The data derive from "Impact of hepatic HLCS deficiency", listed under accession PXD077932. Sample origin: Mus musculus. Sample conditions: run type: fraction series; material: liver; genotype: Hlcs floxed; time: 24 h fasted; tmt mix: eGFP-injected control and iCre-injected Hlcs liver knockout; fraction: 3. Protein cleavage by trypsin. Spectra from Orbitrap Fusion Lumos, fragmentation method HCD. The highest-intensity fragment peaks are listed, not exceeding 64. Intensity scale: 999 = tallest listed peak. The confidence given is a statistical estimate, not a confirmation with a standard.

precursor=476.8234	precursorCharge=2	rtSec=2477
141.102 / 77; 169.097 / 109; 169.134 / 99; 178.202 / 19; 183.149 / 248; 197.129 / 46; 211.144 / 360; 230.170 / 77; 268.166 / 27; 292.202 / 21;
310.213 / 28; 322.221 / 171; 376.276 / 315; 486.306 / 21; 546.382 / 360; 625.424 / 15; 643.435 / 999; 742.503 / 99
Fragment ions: {"376.28": "y1", "546.38": "y3", "643.44": "y4", "322.22": "y4^2+", "742.50": "y5", "211.14": "b2", "310.21": "b3", "625.42": "y4-H2O", "292.20": "b3-H2O", "183.15": "a2", "141.10": "int. PA-CO", "169.10": "int. PA", "169.13": "int. PV-CO", "197.13": "int. PV", "268.17": "int. VPA", "230.17": "intact tag"}
Top candidate: LPVPAVK(+229.16) (95%)
Modified residues: a TMT 6/10/11-plex tag on K7; Molecular formula: C43[13C]4H82N9[15N]O10; Theoretical neutral mass: 951.6320 Da; Mass error: +0.3 ppm; Share of listed intensity explained: 99%; From protein: Carnitine O-palmitoyltransferase 1, liver isoform (Cpt1a, P97742)